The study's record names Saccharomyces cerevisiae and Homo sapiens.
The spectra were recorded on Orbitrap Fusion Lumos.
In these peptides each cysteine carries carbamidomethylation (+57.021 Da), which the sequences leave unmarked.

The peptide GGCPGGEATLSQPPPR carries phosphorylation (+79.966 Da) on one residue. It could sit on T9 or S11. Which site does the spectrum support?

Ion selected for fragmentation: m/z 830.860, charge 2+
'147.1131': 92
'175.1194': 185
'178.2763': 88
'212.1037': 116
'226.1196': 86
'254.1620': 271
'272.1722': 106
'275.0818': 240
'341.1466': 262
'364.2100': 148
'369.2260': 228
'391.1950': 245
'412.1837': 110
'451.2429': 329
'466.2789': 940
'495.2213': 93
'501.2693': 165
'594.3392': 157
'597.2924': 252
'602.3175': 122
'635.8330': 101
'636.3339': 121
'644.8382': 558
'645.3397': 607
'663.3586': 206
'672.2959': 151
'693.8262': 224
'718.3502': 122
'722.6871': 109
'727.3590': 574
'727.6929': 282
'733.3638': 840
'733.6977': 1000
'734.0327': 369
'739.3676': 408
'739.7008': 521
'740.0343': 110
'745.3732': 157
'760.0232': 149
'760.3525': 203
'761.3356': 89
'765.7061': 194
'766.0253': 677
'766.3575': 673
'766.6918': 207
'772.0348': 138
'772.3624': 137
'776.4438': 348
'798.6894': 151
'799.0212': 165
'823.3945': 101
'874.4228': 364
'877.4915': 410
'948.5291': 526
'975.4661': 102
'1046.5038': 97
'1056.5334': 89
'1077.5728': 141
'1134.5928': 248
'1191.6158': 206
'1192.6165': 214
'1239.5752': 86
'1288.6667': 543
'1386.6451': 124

When tested against y6 at 761.3356 and y7 at 874.4228, the placement at S11 holds and the placement at T9 does not. Site assignment: S11 (GGCPGGEATLS(ph)QPPPR).

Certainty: very high
What each peak is: y1 (175.12), int PGG (212.10), y2-18 (254.16), y2 (272.17), b3 (275.08), int PGGE (341.15), y3 (369.23), int PGGEA (412.18), y4 (466.28), y5 (594.34), y13-98^2 (644.84), y13-98^2 iso1 (645.34), y6-98 (663.36), y13^2 (693.83), y6 (761.34), y7-98 (776.44), y7 (874.42), y8-98 (877.49), y9-98 (948.53), y8 (975.47), y9 (1046.50), y10-98 (1077.57), y11-98 (1134.59), y12-98 (1191.62), y12-98 iso1 (1192.62), y13-98 (1288.67), y13 (1386.65)